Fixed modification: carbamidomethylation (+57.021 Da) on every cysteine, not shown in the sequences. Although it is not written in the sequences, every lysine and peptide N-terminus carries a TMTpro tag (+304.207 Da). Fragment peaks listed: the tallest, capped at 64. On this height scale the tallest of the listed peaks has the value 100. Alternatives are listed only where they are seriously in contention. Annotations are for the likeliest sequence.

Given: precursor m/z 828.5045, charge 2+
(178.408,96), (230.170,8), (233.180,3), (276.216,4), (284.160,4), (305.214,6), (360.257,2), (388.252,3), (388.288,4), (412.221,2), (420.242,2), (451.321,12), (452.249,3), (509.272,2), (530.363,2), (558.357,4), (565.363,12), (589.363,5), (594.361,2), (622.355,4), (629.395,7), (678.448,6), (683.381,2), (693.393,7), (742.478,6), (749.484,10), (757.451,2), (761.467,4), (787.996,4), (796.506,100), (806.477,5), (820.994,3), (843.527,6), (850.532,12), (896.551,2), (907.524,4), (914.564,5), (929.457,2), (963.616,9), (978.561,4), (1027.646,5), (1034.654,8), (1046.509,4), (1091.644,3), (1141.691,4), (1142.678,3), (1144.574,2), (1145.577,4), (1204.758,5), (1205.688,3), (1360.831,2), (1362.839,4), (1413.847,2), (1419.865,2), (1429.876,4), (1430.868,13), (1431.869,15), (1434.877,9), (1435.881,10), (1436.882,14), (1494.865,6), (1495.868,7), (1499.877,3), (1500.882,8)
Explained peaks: 451.321 [y1] | 565.363 [y2] | 678.448 [y3] | 749.484 [y4] | 850.532 [y5] | 963.616 [y6] | 1034.654 [y7] | 1204.758 [y9] | 452.249 [b1] | 509.272 [b2] | 622.355 [b3] | 693.393 [b4] | 806.477 [b5] | 907.524 [b6] | 978.561 [b7] | 1091.644 [b8] | 1205.688 [b9] | 558.357 [b3-CH4SO] | 629.395 [b4-CH4SO] | 742.478 [b5-CH4SO] | 843.527 [b6-CH4SO] | 914.564 [b7-CH4SO] | 1027.646 [b8-CH4SO] | 1141.691 [b9-CH4SO] | 594.361 [a3] | 796.506 [p-CH4SO++] | 305.214 [cleaved tag]
Ranking:
  M(+15.99)GLALTALNK - secure
Modified residues: oxidation on M1 | Formula: C61[13C]14H132N14[15N]4O20S | Cleavages seen: 9 of 9 | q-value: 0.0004 | Residues the ladder does not order: none

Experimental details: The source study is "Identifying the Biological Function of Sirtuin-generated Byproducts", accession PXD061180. Taxon: Homo sapiens. Sample details: strain: HCT116; material: cell lysate; extract: soluble fraction after 48-58 °C heat gradient; multiplexed treatments: water control, O-acetyl-ADP-ribose, ADP-ribose, nicotinamide, NAD, AMP (1 mM each). Protease for the digest: trypsin. Acquisition details: instrument Orbitrap Fusion Lumos, fragmentation HCD.